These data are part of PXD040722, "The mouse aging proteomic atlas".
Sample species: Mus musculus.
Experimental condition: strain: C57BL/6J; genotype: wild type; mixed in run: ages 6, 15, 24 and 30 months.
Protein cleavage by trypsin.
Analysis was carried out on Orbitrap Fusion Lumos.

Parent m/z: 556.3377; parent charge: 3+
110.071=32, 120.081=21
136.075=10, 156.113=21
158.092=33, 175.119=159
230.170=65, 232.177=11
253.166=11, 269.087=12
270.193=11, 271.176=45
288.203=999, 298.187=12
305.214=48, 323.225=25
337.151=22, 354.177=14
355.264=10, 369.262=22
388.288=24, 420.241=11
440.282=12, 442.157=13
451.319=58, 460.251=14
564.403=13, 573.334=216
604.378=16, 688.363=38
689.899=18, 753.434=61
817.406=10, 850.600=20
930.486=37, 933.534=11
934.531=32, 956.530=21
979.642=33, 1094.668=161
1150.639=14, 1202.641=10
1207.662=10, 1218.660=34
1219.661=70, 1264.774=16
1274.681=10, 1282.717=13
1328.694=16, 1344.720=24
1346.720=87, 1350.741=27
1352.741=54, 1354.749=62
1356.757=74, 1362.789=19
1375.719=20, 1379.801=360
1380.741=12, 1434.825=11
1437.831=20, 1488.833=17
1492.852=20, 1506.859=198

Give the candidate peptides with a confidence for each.
(tmtpro)-K(tmtpro)LEDLGDLR
ID confidence: 0.99

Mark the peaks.
y2 = 288.203 | b7 = 1379.801 | y5 = 573.334 | b4 = 1094.668 | y1 = 175.119 | tag ion = 305.214 | y2-NH3 = 271.176 | y6 = 688.363 | y8 = 930.486 | y1-NH3 = 158.092 | b3 = 979.642 | b1++ = 369.262 | b2 = 850.600 | b6 = 1264.774 | b5++ = 604.378 | y4 = 460.251 | y2-H2O = 270.193 | y7 = 817.406

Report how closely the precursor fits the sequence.
The m/z should be 556.3376 in theory, so the error is +0.1 ppm.